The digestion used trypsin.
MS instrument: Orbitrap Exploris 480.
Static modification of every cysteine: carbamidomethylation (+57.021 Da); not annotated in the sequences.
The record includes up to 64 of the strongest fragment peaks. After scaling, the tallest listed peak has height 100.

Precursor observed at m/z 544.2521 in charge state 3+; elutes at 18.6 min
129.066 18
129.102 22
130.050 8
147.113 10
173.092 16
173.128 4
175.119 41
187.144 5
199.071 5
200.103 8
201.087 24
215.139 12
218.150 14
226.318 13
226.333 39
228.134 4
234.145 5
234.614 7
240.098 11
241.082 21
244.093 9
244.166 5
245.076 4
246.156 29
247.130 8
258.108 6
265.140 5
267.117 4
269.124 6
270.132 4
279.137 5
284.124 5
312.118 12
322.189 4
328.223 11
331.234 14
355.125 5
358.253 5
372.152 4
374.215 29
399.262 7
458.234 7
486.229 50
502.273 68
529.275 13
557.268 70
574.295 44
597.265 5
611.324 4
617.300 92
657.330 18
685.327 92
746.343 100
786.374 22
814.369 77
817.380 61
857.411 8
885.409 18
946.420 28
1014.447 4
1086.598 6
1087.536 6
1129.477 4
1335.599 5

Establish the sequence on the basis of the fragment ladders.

A neutral mass of 1629.734 Da follows from the precursor at m/z 544.2521 with charge 3+.

For the y series, read from the C-terminus and start from water plus a proton (19.018):
y1 175.119: +156.101 = R
y2 246.156: +71.037 = A
y3 374.215: +128.059 = Q
y4 502.273: +128.058 = Q
y5 617.300: +115.027 = D
y6 746.343: +129.043 = E
y7 817.380: +71.037 = A
y8 946.420: +129.040 = E
Remainder from the last y ion to MH+: 684.32 = a gap of unknown composition

In the b series, reading runs from the N-terminus and begins at a proton (1.007):
b 486.229: +485.222 = a gap of unknown composition
b 557.268: +71.039 = A
b 685.327: +128.059 = Q
b 814.369: +129.042 = E
b 885.409: +71.040 = A
b 1014.447: +129.038 = E
b 1129.477: +115.030 = D

Putting the steps together: [485.222]AQEAEDQQAR. This is not a full sequence.

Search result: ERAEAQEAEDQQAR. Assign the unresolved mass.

ERAE accounts for the 485.222 gap (calc. 485.223).
Whole peptide: calculated 1629.734 Da, measured 1629.734.

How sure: confident
Labelled peaks: 175.12 = y1, 246.16 = y2, 374.22 = y3, 502.27 = y4, 617.30 = y5, 746.34 = y6, 817.38 = y7, 946.42 = y8, 486.23 = b4, 557.27 = b5, 279.14 = b5 2+, 685.33 = b6, 814.37 = b7, 885.41 = b8, 1014.45 = b9, 1129.48 = b10, 269.12 = b2-NH3, 234.61 = b4-H2O 2+, 270.13 = b5-H2O 2+, 458.23 = a4, 529.28 = a5, 657.33 = a6, 786.37 = a7, 857.41 = a8, 173.09 = internal-AE-CO, 200.10 = internal-AQ, 201.09 = internal-AE, 240.10 = internal-QE-H2O, 244.09 = internal-DQ, 245.08 = internal-ED, 258.11 = internal-QE, 372.15 = internal-DQQ